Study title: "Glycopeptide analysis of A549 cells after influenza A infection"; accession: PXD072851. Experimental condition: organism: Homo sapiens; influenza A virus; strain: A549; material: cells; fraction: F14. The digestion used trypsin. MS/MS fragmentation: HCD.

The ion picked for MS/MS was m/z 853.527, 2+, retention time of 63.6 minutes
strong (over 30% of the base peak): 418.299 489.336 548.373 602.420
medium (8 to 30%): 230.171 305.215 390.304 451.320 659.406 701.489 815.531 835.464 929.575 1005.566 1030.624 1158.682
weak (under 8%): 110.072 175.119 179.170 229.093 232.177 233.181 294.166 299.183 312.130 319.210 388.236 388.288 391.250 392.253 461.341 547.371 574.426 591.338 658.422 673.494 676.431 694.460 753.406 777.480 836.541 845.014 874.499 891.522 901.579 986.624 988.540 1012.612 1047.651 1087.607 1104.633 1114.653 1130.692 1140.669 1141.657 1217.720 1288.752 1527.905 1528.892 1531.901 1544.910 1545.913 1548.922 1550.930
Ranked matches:
  [TMTpro]-LALVNNTQPK[TMTpro] 99%
Protein match: Superkiller complex protein 3 (SKIC3, Q6PGP7) | Protein's organism: Homo sapiens | Order not fixed by the main ion series: none
Ion assignments: [(229.093, "internal NN"), (305.215, "cleaved tag"), (390.304, "a1"), (418.299, "b1"), (451.320, "y1"), (461.341, "a2"), (489.336, "b2"), (548.373, "y2"), (574.426, "a3"), (602.420, "b3"), (658.422, "y3-H2O"), (659.406, "y3-NH3"), (673.494, "a4"), (676.431, "y3"), (701.489, "b4"), (777.480, "y4"), (815.531, "b5"), (845.014, "prec-NH3++"), (874.499, "y5-NH3"), (891.522, "y5"), (901.579, "a6"), (929.575, "b6"), (988.540, "y6-NH3"), (1005.566, "y6"), (1012.612, "b7-H2O"), (1030.624, "b7"), (1087.607, "y7-NH3"), (1104.633, "y7"), (1130.692, "a8"), (1140.669, "b8-H2O"), (1141.657, "b8-NH3"), (1158.682, "b8"), (1217.720, "y8"), (1288.752, "y9")]